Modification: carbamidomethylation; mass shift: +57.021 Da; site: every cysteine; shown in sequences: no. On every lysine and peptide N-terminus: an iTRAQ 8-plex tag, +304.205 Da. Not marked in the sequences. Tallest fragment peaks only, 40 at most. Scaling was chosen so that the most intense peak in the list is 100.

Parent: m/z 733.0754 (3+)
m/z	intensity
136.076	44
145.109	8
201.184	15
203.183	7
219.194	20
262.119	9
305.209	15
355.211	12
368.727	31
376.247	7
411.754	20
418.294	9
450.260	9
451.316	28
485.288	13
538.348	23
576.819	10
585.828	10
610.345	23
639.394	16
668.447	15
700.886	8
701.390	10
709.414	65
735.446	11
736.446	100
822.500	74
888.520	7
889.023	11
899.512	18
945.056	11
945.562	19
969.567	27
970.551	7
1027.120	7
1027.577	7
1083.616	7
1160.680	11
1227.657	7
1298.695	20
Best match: SAFVLFNSGAYPTSK
Confidence: confident
Could also be: none
Calculated mass: 2196.2040 Da
Mass error: +0.2 ppm
Cleavages seen: 12 of 14
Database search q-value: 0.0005
Protein's organism: Phaeodactylum tricornutum
Precursor neutral mass: 2196.204 Da
Order not fixed by the main ion series: S1-F3
Ions assigned:
mz,ion
136.076,immonium Y
262.119,internal FN
305.209,whole tag
368.727,y4++
450.260,y5++
451.316,y1
538.348,y2
610.345,b3
639.394,y3
709.414,b4
736.446,y4
822.500,b5
899.512,y5
969.567,b6
970.551,y6
1027.577,y7
1083.616,b7
1227.657,b9
1298.695,b10

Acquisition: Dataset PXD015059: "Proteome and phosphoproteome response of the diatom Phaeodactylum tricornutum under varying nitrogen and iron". The sample was prepared from Phaeodactylum tricornutum. Sample details: material: cells. The digest was prepared with trypsin. Acquired on LTQ Orbitrap Velos.